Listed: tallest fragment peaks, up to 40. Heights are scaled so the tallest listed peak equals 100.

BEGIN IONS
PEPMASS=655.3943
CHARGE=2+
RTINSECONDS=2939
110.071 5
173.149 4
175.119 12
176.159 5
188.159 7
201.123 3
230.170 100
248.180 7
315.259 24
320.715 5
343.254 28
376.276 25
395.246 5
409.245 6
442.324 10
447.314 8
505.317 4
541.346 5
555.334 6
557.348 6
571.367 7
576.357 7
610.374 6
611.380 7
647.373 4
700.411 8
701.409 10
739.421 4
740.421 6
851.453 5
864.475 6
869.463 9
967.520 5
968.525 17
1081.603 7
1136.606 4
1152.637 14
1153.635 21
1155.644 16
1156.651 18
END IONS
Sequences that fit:
1. [TMT6plex]-IVEEYAK[TMT6plex]: 99%
Modified residues: a TMT 6/10/11-plex tag on the N-terminus and a TMT 6/10/11-plex tag on K7
Precursor mass error: +3.5 ppm
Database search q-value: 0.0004
Order not fixed by the main ion series: none
Fragment annotation: {"tag ion": 230.170, "b1": 343.254, "y1": 376.276, "a1": 315.259, "b2": 442.324, "b4": 700.411, "y2": 447.314, "b3": 571.367, "y3": 610.374, "y6": 967.520, "y4": 739.421}

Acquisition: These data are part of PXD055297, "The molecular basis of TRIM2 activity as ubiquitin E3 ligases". The study covers Homo sapiens and Mus musculus. Sample conditions: method: TMT isobaric labelling, high pH reversed-phase fractionation, nanoLC-MS/MS DDA; fraction: fraction 11. Protease: trypsin. Fragmentation used: HCD.